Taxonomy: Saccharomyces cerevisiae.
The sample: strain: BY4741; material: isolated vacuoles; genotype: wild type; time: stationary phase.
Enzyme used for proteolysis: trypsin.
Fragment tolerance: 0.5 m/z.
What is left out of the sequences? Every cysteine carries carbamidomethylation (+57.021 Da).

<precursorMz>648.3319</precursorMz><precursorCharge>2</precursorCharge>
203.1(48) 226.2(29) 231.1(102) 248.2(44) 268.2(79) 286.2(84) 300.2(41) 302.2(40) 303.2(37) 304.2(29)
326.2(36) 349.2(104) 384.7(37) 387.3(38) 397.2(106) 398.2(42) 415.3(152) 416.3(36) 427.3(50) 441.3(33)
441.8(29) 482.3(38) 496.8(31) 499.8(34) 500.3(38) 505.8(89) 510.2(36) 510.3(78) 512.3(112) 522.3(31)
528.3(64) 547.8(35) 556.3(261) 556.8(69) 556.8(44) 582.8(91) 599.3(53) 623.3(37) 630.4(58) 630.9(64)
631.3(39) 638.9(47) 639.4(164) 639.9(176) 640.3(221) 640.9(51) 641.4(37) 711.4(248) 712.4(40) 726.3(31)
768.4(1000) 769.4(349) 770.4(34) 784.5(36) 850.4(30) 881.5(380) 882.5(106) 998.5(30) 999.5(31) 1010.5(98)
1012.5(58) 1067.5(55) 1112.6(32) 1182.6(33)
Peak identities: [(349.2, "y3"), (512.3, "y4"), (640.3, "y5"), (711.4, "y6"), (768.4, "y7"), (384.7, "y7 2+"), (881.5, "y8"), (441.3, "y8 2+"), (1010.5, "y9"), (505.8, "y9 2+"), (556.3, "y10 2+"), (1182.6, "y11"), (286.2, "b3"), (415.3, "b4"), (528.3, "b5"), (784.5, "b8"), (623.3, "y5-NH3"), (582.8, "y11-H2O 2+"), (268.2, "b3-H2O"), (397.2, "b4-H2O"), (510.3, "b5-H2O"), (387.3, "a4"), (500.3, "a5"), (639.4, "prec-H2O 2+"), (416.3, "b4 M+1"), (712.4, "y6 M+1"), (769.4, "y7 M+1"), (882.5, "y8 M+1")]
Top hit: IATELGAQYSSR
ID confidence: 99%
Formula: C55H90N16O20
Calculated monoisotopic mass: 1294.6517 Da
Protein's organism: Saccharomyces cerevisiae
Peptide ends: one end was not made by the enzyme
Stretches of unproven order: S10-R12